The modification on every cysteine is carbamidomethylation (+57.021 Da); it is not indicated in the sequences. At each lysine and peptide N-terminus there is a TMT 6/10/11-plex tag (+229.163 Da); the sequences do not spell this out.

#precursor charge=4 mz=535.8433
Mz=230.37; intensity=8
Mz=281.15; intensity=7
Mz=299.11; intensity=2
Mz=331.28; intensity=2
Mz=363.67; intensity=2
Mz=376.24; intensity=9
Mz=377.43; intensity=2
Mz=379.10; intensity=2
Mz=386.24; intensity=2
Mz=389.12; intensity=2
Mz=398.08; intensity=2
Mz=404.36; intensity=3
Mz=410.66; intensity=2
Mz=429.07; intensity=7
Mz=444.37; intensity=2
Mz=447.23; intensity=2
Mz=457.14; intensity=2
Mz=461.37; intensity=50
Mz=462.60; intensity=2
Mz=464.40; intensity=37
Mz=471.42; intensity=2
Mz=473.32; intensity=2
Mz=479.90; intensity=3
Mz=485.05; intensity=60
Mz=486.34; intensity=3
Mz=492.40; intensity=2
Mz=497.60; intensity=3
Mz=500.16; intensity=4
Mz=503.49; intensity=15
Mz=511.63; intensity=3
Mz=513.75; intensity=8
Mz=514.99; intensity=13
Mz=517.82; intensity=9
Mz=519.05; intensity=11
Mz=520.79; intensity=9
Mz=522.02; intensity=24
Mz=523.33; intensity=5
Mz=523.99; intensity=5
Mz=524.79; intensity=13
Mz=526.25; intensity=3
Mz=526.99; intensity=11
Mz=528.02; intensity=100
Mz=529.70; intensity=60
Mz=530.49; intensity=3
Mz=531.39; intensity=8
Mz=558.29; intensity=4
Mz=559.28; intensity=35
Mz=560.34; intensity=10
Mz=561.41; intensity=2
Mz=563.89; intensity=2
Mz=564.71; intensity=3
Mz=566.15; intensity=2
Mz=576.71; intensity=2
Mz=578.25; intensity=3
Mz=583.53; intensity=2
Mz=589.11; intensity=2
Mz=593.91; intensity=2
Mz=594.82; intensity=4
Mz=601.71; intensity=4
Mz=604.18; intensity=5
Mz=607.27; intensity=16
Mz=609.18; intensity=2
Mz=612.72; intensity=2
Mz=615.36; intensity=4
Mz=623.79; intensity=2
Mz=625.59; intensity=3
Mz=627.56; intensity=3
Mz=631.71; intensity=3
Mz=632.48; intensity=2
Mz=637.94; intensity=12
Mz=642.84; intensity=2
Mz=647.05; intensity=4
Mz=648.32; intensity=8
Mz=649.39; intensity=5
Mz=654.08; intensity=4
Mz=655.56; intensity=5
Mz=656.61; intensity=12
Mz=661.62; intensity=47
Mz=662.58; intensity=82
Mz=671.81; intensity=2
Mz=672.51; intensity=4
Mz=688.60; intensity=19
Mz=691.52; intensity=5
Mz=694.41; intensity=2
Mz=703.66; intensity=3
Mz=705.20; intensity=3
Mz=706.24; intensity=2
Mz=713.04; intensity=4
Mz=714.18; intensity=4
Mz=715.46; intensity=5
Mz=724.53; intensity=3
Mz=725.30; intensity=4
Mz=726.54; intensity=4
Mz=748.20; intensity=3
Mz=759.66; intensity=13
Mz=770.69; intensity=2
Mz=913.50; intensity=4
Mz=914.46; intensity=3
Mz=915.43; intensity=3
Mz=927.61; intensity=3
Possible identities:
#1 TLDEAPKPPKK: 99%
Mods: only the fixed ones
Formula: C87[13C]16H174N18[15N]4O25
Theoretical neutral mass: 2139.3439 Da
Matched intensity: 28%
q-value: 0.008
Protein's organism: Mus musculus
Peak labels: b1 at 331.28, y1 at 376.24, y1+i at 377.43, b2 at 444.37, y6(3+) at 461.37, y4(2+) at 464.40, y7(3+) at 485.05, b3 at 559.28, b3+i at 560.34, b7(2+) at 607.27, b4 at 688.60, b5 at 759.66

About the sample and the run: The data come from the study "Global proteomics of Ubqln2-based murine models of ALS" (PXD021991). Species listed for the study: Homo sapiens and Mus musculus. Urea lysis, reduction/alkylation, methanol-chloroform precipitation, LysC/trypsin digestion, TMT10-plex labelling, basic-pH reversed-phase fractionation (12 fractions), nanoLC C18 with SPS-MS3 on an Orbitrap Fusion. Cleavage enzyme: trypsin. Fragmented by CID. Low-resolution MS/MS; allow 0.5 m/z on fragment masses.